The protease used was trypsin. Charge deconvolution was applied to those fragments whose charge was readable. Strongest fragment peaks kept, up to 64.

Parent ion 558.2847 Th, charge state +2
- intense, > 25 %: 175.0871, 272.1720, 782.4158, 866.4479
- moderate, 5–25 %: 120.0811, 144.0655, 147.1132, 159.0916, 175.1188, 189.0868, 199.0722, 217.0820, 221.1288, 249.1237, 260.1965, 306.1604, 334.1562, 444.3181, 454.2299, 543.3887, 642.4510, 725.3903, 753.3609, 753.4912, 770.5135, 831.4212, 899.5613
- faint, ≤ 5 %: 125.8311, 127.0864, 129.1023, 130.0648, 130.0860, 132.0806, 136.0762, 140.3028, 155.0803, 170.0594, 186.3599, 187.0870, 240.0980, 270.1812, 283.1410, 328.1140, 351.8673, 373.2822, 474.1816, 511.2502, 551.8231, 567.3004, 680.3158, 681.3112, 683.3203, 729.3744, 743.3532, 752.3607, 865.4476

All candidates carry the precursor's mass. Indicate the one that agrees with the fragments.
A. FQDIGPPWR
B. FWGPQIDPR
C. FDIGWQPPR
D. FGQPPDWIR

FWGPQIDPR, listed as B. Totals of matched b and y ions: 1 for A, 6 for B, 2 for C and 1 for D.

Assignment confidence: 0.95
Matched peaks: y1 at 175.1188; y2 at 272.1720; y6 at 725.3903; y7 at 782.4158; b2 at 334.1562; b6 at 729.3744; a2 at 306.1604; int GP-CO at 127.0864; int GP at 155.0803; int GPQ at 283.1410; int PQID at 454.2299; F immonium at 120.0811; W immonium at 159.0916